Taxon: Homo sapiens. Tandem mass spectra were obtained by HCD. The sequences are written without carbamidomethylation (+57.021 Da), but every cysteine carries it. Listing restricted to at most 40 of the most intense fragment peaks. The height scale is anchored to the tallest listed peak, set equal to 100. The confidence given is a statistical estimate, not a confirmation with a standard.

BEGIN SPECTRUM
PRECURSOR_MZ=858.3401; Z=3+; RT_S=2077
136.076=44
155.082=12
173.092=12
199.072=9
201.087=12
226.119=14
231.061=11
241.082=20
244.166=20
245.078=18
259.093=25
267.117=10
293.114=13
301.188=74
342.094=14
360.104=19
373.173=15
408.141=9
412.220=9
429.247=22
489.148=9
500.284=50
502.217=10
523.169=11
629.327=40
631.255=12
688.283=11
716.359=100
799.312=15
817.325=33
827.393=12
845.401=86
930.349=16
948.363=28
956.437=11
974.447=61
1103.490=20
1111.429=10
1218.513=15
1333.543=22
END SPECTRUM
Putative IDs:
  ATAEEEGEMYEDDEEESEAQGPK	almost certain, 99%
Calculated monoisotopic mass: 2571.9919 Da; Error: +2.6 ppm; Intensity explained: 98%; Bonds covered: 19 of 22; Protein's organism: Homo sapiens; Order not shown by the fragments: A1-T2, A3-E4, P22-K23
Ions assigned:
- y2, 244.166
- y3, 301.188
- y4, 429.247
- y5, 500.284
- y6, 629.327
- y7, 716.359
- y8, 845.401
- y9, 974.447
- y10, 1103.490
- y11, 1218.513
- y12, 1333.543
- b2, 173.092
- b4, 373.173
- b5, 502.217
- b6, 631.255
- b7, 688.283
- b8, 817.325
- b9, 948.363
- b10, 1111.429
- y4-NH3, 412.220
- y8-H2O, 827.393
- y9-H2O, 956.437
- b2-H2O, 155.082
- b3-H2O, 226.119
- b8-H2O, 799.312
- b9-H2O, 930.349
- int AE, 201.087
- int DD, 231.061
- int EE-H2O, 241.082
- int ED, 245.078
- int EE, 259.093
- int YE, 293.114
- int EDD-H2O, 342.094
- int EDD, 360.104
- int YED, 408.141
- int EDDE, 489.148
- int YEDD, 523.169
- Imm-Y, 136.076